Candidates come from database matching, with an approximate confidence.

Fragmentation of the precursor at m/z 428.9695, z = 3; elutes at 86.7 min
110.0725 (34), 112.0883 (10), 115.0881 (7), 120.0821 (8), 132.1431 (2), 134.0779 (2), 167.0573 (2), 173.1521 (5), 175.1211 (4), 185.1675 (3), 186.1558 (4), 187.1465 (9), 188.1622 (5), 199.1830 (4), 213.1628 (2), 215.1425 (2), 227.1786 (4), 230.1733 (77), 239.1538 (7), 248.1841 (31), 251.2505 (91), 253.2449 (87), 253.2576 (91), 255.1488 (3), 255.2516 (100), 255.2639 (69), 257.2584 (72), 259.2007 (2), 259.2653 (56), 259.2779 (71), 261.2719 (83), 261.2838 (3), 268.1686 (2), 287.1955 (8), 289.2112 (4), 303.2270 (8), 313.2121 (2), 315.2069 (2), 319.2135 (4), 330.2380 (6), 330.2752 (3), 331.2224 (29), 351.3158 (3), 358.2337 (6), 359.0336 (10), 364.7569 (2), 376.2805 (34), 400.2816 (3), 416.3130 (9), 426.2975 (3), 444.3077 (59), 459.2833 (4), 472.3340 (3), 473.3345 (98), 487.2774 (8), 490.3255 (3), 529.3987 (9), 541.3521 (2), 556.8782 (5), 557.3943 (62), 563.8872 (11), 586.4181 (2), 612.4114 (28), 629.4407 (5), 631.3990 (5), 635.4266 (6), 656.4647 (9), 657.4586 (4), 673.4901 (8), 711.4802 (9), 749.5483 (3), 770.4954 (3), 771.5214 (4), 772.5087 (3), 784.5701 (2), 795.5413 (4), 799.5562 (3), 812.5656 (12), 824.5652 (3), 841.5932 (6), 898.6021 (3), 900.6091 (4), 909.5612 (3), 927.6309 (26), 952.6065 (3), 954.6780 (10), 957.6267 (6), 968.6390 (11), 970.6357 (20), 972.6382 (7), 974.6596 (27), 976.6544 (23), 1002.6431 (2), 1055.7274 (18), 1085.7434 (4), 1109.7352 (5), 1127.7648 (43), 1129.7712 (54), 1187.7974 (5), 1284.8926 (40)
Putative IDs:
1. [TMT6plex]-TLLVRPK[TMT6plex]	90%
Calculated monoisotopic mass: 1283.8695 Da | Mass error: +13.4 ppm | Intensity explained: 30% | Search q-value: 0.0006 | Precursor neutral mass: 1283.887 Da | Residues the ladder does not order: none
Fragment assignments: 376.2805 y1, 473.3345 y2, 629.4407 y3, 364.7569 y4^2, 841.5932 y5, 954.6780 y6, 331.2224 b1, 444.3077 b2, 557.3943 b3, 656.4647 b4, 812.5656 b5, 612.4114 y3-17, 711.4802 y4-17, 824.5652 y5-17, 426.2975 b2-18, 795.5413 b5-17, 303.2270 a1, 416.3130 a2, 529.3987 a3, 784.5701 a5, 1284.8926 precursor, 112.0883 Imm-R-17, 230.1733 intact tag

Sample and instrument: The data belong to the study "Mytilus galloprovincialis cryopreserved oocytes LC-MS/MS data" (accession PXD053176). Sample source (organism): Mytilus galloprovincialis. Digestion protease: trypsin. Run on LTQ Orbitrap Elite.